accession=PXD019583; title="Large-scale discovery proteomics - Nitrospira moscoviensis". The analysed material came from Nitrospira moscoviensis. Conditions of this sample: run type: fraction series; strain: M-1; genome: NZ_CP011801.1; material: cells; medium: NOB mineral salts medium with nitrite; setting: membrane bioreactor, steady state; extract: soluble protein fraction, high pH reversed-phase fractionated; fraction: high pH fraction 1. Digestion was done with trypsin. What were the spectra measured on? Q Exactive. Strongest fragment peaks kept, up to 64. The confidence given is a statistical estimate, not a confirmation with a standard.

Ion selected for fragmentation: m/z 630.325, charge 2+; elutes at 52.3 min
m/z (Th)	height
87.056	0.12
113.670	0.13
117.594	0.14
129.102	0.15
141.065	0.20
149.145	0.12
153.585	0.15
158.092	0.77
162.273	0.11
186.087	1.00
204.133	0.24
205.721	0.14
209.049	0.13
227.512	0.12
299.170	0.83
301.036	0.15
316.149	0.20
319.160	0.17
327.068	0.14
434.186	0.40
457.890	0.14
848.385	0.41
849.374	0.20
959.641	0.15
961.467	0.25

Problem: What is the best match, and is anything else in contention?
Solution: NAIISEVVDDGK
Chance of being right: 99%

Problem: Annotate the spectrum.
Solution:
  87.056 a(1)
  129.102 y(1)-H2O
  158.092 a(2)
  186.087 b(2)
  204.133 y(2)
  299.170 b(3)
  316.149 internal SEV
  319.160 y(3)
  434.186 y(4)

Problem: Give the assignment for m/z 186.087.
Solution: The signal at m/z 186.087 is annotated b(2): the first 2 residues (NA), charge 1+.

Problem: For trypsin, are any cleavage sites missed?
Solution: None.

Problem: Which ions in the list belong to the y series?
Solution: y2, y3 and y4.